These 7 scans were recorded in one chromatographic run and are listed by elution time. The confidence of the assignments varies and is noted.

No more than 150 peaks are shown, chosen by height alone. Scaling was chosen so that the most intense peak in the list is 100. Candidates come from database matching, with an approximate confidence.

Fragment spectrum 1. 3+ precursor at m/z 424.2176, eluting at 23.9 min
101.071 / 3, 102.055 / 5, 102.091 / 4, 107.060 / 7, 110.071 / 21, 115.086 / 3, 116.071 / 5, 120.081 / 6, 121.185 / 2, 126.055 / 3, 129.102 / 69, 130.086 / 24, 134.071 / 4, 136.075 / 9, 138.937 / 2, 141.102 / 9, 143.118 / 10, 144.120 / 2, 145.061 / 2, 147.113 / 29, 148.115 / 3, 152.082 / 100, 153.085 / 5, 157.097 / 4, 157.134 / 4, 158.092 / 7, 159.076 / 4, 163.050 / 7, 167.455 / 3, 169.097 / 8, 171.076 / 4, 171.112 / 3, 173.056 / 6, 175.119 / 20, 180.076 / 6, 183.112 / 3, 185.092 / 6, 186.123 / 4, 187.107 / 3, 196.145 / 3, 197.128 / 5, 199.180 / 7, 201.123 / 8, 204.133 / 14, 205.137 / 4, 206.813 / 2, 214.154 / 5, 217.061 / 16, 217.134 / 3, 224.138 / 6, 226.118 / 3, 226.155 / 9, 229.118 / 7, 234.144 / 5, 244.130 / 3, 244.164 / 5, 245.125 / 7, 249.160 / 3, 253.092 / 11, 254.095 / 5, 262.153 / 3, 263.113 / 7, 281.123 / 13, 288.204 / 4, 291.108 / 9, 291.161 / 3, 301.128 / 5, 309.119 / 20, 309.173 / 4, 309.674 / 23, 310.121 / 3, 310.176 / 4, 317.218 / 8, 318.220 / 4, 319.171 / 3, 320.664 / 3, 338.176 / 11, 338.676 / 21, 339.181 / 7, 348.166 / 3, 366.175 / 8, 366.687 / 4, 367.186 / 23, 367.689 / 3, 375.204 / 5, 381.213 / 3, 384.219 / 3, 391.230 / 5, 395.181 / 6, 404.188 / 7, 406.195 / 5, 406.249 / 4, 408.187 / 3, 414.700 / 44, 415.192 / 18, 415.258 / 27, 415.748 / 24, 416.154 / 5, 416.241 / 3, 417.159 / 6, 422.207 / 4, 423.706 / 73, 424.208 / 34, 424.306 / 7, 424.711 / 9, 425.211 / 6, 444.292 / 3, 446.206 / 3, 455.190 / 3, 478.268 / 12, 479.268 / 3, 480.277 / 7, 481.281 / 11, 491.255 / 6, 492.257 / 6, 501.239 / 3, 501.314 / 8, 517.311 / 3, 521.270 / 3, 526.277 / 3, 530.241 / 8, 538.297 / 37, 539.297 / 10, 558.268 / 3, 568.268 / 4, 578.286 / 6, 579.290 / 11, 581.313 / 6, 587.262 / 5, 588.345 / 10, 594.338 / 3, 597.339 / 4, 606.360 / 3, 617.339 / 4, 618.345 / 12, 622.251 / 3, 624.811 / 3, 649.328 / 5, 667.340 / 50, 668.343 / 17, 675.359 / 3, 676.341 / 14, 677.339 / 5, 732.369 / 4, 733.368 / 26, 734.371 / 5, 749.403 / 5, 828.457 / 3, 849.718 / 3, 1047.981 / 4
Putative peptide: none found
Measured neutral mass: 1269.631 Da

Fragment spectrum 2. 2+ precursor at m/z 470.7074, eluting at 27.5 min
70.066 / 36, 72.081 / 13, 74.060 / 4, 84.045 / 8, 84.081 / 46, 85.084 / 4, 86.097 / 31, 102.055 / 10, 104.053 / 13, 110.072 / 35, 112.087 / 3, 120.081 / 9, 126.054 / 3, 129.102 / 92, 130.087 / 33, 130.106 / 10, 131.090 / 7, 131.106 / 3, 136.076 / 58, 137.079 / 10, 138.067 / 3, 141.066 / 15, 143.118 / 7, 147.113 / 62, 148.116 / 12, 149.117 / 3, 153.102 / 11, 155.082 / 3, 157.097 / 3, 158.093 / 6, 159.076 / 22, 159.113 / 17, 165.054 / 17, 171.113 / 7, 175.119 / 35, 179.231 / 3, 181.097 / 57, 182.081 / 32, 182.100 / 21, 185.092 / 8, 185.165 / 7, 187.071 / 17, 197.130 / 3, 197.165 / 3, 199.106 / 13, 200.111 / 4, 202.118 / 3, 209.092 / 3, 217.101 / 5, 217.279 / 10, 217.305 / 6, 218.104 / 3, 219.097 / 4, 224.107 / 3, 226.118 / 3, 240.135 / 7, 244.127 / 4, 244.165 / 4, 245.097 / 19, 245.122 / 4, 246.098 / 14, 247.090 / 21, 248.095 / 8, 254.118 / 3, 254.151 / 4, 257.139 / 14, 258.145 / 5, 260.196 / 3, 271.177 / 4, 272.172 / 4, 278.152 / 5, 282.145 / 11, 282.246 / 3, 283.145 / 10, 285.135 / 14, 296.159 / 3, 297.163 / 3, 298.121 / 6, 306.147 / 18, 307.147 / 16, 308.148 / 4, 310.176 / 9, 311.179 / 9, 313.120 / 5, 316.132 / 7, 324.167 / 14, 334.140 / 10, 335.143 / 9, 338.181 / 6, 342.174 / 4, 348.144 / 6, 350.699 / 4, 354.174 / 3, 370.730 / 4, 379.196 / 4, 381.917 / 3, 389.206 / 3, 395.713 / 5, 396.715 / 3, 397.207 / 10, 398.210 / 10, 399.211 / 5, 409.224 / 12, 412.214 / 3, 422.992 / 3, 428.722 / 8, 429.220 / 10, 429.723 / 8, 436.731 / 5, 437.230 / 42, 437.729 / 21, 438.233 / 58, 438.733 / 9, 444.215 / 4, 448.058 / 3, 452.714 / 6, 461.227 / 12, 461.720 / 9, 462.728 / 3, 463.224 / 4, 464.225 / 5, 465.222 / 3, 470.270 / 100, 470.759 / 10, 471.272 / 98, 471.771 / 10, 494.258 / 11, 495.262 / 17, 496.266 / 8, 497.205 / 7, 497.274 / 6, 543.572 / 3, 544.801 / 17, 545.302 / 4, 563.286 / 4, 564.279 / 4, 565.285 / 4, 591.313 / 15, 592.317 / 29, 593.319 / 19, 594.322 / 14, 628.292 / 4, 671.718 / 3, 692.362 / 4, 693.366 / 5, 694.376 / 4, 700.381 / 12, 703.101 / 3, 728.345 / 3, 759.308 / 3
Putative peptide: GEEKPSMY
Conf.: 40%
Lower-ranked matches: another sequence or form, probability 60%
Measured neutral mass: 939.400 Da
Annotated peaks: y1 182.08 | y2 313.12 | y4 497.21 | b2 187.07 | b6 628.29 | a2 159.08 | imm. P 70.07 | imm. E-18 84.05 | imm. K-17 84.08 | imm. E 102.06 | imm. M 104.05 | imm. Y 136.08 | imm. K-17 13C 85.08 | imm. Y 13C 137.08

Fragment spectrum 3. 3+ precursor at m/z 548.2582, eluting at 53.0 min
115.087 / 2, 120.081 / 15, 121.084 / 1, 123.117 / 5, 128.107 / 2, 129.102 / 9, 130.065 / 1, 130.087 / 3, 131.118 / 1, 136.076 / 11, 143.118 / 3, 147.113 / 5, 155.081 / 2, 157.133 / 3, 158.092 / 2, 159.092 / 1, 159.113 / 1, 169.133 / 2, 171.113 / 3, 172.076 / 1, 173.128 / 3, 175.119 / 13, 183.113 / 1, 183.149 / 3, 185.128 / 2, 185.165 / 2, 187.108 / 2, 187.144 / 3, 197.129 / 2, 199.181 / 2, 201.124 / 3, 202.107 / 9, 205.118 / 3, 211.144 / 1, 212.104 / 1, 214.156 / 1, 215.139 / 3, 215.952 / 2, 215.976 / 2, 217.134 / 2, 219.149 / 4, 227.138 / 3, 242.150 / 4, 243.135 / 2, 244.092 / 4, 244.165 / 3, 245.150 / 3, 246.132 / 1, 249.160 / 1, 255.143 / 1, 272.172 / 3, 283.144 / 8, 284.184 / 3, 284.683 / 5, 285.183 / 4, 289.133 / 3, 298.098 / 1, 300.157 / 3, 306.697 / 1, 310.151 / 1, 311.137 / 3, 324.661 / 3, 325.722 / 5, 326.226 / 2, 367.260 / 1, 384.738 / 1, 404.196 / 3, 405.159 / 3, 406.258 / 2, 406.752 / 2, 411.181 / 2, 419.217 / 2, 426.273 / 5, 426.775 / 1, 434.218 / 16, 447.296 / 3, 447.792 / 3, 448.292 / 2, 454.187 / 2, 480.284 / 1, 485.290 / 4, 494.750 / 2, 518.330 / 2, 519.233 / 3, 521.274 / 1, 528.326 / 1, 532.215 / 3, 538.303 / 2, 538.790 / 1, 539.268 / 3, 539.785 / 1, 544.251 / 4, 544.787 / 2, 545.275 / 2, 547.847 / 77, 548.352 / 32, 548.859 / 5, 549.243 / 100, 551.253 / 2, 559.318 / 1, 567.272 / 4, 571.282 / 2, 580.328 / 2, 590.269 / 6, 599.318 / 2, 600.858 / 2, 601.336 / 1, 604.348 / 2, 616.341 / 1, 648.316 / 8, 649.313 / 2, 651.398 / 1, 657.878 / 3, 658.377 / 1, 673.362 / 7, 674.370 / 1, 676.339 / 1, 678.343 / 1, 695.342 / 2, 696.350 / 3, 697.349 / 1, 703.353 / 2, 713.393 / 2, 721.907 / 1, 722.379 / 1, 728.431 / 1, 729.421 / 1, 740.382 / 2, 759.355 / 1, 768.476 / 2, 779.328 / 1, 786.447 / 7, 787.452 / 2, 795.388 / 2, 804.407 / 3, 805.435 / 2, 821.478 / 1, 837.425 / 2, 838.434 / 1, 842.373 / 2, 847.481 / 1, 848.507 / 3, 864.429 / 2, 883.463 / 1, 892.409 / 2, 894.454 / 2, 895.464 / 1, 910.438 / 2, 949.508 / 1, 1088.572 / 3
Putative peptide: GVC(+57.02)HIPMAEPFC(+57.02)PK
Conf.: 75%
Lower-ranked matches: another sequence or form, probability 25%
Measured neutral mass: 1641.753 Da
Annotated peaks: y1 147.11 | y2 244.17 | y3 404.20 | y5 648.32 | y5^2 324.66 | b4 454.19 | b5 567.27 | y1-17 130.09 | y2-17 227.14 | y6-18 759.36 | a2 129.10 | a3 289.13 | imm. F 120.08 | imm. F 13C 121.08 | y5 13C 649.31

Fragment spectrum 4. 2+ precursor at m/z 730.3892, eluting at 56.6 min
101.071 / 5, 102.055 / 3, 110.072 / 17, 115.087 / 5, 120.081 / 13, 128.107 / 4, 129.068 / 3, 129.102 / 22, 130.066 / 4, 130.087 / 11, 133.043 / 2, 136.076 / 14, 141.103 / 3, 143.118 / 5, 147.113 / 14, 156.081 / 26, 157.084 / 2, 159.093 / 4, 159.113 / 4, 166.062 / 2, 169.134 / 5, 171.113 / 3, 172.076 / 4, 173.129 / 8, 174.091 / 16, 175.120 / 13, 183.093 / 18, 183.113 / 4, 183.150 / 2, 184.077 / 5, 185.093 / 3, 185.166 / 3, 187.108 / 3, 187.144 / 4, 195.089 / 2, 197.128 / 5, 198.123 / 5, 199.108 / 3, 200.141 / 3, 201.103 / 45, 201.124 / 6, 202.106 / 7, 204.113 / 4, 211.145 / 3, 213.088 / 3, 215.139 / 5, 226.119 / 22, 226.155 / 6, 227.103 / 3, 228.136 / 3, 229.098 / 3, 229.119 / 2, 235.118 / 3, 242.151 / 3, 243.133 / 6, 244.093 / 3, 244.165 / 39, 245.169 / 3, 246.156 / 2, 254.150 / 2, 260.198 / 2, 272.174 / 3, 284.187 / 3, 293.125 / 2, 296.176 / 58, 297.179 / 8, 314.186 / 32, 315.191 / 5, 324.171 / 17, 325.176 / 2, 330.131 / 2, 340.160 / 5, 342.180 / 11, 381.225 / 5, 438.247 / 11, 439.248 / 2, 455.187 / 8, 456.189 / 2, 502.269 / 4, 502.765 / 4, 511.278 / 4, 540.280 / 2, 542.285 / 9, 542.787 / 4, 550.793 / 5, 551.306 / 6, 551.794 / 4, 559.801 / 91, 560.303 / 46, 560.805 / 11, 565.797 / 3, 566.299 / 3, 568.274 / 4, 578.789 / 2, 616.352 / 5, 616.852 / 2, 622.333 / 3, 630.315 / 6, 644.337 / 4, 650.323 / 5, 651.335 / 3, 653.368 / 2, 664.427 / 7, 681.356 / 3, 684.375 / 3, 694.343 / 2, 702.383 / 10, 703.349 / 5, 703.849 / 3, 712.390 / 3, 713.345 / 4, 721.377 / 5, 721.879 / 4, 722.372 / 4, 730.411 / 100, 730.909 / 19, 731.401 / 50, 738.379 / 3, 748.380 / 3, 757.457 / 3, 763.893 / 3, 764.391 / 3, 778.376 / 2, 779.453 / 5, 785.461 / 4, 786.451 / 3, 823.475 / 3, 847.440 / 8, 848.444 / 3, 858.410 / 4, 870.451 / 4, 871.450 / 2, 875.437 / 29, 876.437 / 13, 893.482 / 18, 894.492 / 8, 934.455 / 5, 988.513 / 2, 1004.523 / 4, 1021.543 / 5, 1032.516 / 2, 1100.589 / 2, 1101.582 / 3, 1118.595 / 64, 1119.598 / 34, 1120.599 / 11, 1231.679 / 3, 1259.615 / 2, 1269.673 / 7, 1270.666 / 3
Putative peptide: not identified
Measured neutral mass: 1458.764 Da

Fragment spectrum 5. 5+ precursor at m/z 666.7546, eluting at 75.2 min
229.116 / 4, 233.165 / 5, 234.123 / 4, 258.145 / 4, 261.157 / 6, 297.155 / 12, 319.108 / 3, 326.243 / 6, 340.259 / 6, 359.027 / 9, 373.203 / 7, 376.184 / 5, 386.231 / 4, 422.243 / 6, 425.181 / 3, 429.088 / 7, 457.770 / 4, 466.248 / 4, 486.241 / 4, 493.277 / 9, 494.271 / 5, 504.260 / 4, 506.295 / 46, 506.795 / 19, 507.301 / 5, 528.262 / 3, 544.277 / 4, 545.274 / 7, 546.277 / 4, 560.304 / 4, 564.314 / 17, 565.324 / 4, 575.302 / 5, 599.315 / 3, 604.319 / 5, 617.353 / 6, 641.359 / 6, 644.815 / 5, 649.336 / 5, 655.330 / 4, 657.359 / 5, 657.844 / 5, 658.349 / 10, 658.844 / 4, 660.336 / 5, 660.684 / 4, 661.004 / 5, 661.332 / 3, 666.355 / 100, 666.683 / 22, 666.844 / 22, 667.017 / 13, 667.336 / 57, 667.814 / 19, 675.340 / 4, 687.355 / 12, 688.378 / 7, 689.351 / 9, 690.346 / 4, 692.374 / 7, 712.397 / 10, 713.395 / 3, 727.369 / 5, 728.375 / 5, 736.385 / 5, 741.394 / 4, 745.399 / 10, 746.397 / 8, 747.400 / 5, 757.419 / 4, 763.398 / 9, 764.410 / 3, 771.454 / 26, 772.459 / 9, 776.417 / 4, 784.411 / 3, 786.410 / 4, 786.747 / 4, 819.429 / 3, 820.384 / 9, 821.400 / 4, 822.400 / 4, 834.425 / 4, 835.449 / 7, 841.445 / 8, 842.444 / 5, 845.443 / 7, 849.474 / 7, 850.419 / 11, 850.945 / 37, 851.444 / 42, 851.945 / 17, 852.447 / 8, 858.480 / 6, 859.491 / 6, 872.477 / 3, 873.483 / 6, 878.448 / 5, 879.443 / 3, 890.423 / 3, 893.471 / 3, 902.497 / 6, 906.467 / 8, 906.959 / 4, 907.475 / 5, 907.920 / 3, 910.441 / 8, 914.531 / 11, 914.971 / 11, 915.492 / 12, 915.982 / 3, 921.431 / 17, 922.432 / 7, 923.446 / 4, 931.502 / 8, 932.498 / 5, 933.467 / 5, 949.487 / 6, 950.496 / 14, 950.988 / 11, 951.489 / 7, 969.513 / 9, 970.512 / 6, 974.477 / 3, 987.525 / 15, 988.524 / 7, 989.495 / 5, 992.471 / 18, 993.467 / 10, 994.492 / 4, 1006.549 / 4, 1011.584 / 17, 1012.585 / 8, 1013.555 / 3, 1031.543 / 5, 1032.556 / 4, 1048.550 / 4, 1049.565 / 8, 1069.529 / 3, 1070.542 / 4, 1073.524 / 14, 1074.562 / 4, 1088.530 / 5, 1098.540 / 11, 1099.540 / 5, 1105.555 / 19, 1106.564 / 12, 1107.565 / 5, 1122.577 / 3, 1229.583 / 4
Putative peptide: no peptide assigned
Measured neutral mass: 3328.737 Da

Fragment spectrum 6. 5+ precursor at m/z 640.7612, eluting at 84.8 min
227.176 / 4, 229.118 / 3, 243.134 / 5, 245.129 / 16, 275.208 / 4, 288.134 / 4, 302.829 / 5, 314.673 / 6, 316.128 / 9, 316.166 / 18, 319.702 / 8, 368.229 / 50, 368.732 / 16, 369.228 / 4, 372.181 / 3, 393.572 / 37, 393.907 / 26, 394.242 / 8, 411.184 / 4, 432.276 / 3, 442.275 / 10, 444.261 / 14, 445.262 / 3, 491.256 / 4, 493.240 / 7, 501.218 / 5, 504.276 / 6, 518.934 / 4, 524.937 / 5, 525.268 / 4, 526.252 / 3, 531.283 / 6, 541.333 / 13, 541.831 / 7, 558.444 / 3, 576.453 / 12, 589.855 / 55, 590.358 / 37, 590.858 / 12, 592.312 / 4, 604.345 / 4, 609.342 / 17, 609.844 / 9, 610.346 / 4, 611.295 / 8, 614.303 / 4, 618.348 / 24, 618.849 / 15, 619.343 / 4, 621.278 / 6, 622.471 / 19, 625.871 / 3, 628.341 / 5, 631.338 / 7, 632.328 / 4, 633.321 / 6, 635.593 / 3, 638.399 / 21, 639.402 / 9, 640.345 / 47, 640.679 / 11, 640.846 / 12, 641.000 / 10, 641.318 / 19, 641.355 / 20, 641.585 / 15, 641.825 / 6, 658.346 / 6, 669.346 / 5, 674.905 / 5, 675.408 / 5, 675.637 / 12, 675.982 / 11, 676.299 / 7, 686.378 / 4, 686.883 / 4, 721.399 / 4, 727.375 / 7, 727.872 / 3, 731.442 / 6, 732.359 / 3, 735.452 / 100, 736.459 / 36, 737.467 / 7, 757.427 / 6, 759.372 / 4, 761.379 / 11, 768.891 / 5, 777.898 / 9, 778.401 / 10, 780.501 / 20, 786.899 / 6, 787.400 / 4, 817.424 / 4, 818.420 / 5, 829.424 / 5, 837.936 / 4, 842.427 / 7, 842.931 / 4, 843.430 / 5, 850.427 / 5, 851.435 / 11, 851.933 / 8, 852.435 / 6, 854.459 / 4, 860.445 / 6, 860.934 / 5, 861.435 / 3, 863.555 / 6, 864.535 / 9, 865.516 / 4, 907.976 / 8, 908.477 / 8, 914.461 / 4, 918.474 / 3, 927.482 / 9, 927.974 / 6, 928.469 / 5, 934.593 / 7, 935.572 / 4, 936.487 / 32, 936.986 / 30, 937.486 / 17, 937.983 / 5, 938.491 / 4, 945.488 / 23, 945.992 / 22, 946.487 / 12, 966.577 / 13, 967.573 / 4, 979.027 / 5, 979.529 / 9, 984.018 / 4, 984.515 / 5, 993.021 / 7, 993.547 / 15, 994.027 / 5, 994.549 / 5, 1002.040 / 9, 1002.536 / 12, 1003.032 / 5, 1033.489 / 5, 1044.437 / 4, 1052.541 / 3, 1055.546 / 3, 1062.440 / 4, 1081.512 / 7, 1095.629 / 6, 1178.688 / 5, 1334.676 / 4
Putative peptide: not identified
Measured neutral mass: 3198.770 Da

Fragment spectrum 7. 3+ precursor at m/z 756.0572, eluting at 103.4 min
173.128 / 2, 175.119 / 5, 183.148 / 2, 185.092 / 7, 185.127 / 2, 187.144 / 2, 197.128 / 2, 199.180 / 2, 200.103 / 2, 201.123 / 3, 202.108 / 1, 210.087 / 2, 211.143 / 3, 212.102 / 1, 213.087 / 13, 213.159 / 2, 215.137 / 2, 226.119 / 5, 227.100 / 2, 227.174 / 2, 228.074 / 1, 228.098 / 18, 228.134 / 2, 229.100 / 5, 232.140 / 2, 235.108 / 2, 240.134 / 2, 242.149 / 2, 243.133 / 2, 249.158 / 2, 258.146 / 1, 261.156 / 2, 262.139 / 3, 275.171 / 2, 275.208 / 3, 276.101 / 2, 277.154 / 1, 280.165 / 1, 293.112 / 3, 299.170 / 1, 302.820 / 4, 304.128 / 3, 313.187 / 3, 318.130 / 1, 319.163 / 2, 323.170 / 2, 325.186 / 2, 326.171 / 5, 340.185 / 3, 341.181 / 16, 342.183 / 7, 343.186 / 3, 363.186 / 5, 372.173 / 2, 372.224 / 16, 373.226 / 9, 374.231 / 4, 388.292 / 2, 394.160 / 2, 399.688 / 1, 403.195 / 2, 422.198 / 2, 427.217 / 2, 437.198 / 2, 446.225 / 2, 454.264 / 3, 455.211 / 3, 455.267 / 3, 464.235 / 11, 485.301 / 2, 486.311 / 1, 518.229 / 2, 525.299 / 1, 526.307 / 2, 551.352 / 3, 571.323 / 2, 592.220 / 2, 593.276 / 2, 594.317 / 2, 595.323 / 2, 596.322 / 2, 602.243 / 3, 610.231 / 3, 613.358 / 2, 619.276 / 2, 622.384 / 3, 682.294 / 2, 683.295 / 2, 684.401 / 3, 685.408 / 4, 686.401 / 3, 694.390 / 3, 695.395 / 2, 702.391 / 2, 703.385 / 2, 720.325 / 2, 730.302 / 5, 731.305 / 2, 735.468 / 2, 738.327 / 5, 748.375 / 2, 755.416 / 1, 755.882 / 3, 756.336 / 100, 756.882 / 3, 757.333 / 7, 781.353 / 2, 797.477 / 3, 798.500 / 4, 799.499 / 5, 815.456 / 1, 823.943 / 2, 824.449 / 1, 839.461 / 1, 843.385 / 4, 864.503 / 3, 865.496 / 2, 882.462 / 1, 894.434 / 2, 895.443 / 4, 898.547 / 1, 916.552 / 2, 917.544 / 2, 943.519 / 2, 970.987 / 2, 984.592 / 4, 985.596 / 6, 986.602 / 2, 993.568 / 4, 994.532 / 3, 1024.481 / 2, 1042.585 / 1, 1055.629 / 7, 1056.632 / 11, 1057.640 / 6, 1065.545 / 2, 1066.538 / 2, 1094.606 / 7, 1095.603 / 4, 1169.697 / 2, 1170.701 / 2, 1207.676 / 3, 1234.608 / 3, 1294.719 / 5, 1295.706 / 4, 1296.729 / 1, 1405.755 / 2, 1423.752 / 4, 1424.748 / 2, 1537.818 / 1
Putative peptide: no peptide assigned
Measured neutral mass: 2265.150 Da

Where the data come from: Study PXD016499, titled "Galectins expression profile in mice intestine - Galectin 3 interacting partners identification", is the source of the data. Organism(s): Mus musculus. The sample: strain: C57BL/6; material: jejunum enterocytes. The enzyme used for digestion was trypsin. Precursors were fragmented using HCD.